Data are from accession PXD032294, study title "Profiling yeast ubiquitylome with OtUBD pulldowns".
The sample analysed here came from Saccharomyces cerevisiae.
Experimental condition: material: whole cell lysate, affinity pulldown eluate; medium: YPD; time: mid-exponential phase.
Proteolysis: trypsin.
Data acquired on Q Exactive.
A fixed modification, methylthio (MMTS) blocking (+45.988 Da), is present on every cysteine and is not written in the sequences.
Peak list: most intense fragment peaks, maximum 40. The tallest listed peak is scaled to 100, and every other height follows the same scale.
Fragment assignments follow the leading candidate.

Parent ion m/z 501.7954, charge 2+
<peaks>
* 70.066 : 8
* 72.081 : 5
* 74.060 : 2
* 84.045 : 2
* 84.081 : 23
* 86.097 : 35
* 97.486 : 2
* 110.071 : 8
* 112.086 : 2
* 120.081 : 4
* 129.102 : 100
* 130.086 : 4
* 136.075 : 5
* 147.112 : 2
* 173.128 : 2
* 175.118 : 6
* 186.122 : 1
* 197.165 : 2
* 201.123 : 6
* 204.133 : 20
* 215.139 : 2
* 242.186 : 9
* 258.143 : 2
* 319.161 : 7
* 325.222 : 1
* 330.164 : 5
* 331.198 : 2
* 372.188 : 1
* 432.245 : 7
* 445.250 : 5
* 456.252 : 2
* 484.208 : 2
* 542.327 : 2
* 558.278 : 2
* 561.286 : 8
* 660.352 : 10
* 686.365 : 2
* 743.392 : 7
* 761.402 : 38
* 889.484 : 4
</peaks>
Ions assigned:
y1: 147.112
y2: 204.133
y3: 319.161
y4: 432.245
y5: 561.286
y6: 660.352
y7: 761.402
y8: 889.484
y8^2: 445.250
b2: 242.186
y1-H2O: 129.102
y1-NH3: 130.086
y2-H2O: 186.122
y7-H2O: 743.392
b3-H2O: 325.222
internal-TV-CO: 173.128
internal-TV: 201.123
internal-TVE: 330.164
imm(V): 72.081
imm(T): 74.060
imm(E-H2O): 84.045
imm(K-NH3): 84.081
imm(L/I): 86.097
Putative IDs:
- IKTVELDGK (0.99)
Modified residues: none
Molecular formula: C44H79N11O15
Precursor error: +0.5 ppm
Cleavages seen: 8 of 8
Protein: GTP-binding protein YPT1 (YPT1, P01123)
Residues: 47-55
Organism: Saccharomyces cerevisiae
Measured neutral mass: 1001.576 Da